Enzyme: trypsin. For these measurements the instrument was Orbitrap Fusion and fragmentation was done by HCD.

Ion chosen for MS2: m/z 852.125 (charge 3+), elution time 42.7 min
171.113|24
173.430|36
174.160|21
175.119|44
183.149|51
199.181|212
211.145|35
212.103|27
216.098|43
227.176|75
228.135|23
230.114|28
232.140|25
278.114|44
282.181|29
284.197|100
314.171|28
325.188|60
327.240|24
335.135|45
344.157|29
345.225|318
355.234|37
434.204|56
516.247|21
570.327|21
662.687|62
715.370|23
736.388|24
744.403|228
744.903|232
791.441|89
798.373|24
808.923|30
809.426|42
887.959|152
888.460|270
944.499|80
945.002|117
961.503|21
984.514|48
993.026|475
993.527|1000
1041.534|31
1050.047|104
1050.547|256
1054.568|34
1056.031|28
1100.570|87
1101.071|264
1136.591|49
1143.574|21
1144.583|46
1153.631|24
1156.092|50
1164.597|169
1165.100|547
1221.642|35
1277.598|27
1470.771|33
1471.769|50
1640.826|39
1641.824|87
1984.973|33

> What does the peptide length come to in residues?
It has 25 residues.

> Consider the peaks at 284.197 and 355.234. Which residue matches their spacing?
Difference 71.037, in line with alanine (A) (residue mass 71.037).

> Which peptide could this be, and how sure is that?
LIGATNPLASEPGTIRGDFAIDIGR, 99%

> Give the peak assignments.
171.11 = internal IG, 175.12 = y1+, 183.15 = internal PL-CO, 199.18 = a2+, 211.15 = internal PL, 212.10 = internal NP, 216.10 = internal TN, 227.18 = b2+, 230.11 = internal GAT, 232.14 = y2+, 282.18 = internal PLA, 284.20 = b3+, 325.19 = internal NPL, 327.24 = a4+, 344.16 = internal GATN, 345.23 = y3+, 355.23 = b4+, 570.33 = b6+, 744.40 = y14++, 744.90 = y14++ 13C, 791.44 = y7+, 808.92 = y15++, 809.43 = y15++ 13C, 887.96 = y17++, 888.46 = y8-H2O+, 944.50 = y18++, 945.00 = y18++ 13C, 984.51 = y19-NH3++, 993.03 = y19++, 993.53 = y19++ 13C, 1041.53 = y20-NH3++, 1050.05 = y20++, 1050.55 = b11-NH3+, 1100.57 = y21++, 1156.09 = y23-NH3++, 1164.60 = y23++, 1221.64 = b13+, 1470.77 = y14-NH3+, 1471.77 = y14-NH3+ 13C

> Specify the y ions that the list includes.
y1, y2, y3, y7, y14, y15, y17, y18, y19, y20, y21 and y23.

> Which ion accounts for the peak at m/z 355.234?
m/z 355.234 is due to b4+, that is, the first 4 residues (LIGA), charge 1+.